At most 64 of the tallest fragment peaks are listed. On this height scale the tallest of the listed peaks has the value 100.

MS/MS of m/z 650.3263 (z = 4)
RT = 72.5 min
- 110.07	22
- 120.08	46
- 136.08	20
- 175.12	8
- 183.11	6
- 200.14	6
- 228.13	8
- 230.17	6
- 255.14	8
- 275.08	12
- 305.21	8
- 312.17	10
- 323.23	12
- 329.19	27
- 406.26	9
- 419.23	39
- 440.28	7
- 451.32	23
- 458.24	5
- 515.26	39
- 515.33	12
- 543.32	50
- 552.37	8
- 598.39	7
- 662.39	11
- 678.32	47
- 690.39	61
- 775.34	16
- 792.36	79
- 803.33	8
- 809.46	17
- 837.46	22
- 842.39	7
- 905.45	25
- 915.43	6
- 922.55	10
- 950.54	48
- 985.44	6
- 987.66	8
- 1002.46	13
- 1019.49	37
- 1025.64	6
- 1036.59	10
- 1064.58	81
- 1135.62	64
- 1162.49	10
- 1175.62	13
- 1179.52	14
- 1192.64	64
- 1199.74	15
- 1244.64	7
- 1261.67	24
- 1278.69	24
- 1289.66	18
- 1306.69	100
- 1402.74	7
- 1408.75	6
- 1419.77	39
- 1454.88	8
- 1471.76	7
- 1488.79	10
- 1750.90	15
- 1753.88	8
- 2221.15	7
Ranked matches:
* [+304.2071]-THFFLNAGNLC[+57.0215]NLNYGEGPR, probability 0.99
Modified residues: a TMTpro tag on the N-terminus and carbamidomethylation on C11
Calculated mass: 2597.2770 Da
Explained intensity: 84%
Cleavages seen: 18 of 19
Protein's organism: Rattus norvegicus
Observed mass: 2597.276 Da
Residues whose order the peaks leave open: G18-P19
Ions assigned: imm. H = 110.07 | imm. F = 120.08 | imm. Y = 136.08 | y1 = 175.12 | internal LN-28 = 200.14 | internal LN = 228.13 | y2-17 = 255.14 | internal C[+57.0215]N = 275.08 | whole tag = 305.21 | y3-17 = 312.17 | y3 = 329.19 | b1 = 406.26 | b4(2+) = 419.23 | y4 = 458.24 | y5 = 515.26 | a2 = 515.33 | b2 = 543.32 | a3 = 662.39 | y6 = 678.32 | b3 = 690.39 | y7-17 = 775.34 | y7 = 792.36 | a4 = 809.46 | b4 = 837.46 | y8 = 905.45 | a5 = 922.55 | b5 = 950.54 | y9-17 = 1002.46 | y9 = 1019.49 | a6 = 1036.59 | b6 = 1064.58 | b7 = 1135.62 | y10-17 = 1162.49 | b8-17 = 1175.62 | y10 = 1179.52 | b8 = 1192.64 | a9 = 1278.69 | b9-17 = 1289.66 | b9 = 1306.69 | b10-17 = 1402.74 | b10 = 1419.77

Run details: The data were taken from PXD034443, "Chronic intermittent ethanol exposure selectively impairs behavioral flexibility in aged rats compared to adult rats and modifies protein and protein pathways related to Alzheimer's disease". The sample derives from Rattus norvegicus. The sample: material: hippocampus; time: young adult (8 weeks old at start); tmt mix: ethanol gavage and water gavage rats; fraction: 14. The proteins had been digested by trypsin. The mass spectrometer was Q Exactive HF.